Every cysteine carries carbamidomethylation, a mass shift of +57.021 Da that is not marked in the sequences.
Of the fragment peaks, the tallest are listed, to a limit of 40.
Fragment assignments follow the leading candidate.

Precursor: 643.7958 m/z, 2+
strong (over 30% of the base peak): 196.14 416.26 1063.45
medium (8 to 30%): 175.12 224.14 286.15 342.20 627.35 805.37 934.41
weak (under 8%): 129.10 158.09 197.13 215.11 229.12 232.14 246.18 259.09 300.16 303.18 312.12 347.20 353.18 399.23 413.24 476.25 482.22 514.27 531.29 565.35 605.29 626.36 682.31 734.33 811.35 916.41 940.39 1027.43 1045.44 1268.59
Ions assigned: b(2)-H2O (224.14), y(1) (175.12), y(8) (934.41), y(7) (805.37), y(9) (1045.44), b(3) (353.18), y(6) (734.33), b(4) (482.22), y(5) (605.29), y(1)-NH3 (158.09), y(3) (347.20), y(4) (476.25), y(8)-H2O (916.41), b(7) (811.35), b(8) (940.39), b(6) (682.31), y(9)-H2O (1027.43), E(-18.01)EA internal (312.12)
Top hit: QLE(-18.01)EAEEEATR (prob. 60%); or something else (prob. 40%)

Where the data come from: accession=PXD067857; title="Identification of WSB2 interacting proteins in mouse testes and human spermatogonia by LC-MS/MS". The study covers Homo sapiens and Mus musculus. Sample details: material: testis lysate; treatment: control IgG pull-down. Proteins were proteolysed with trypsin. MS used: Orbitrap Fusion Lumos. Where isotope peaks gave a fragment's charge, it was converted to its singly charged m/z.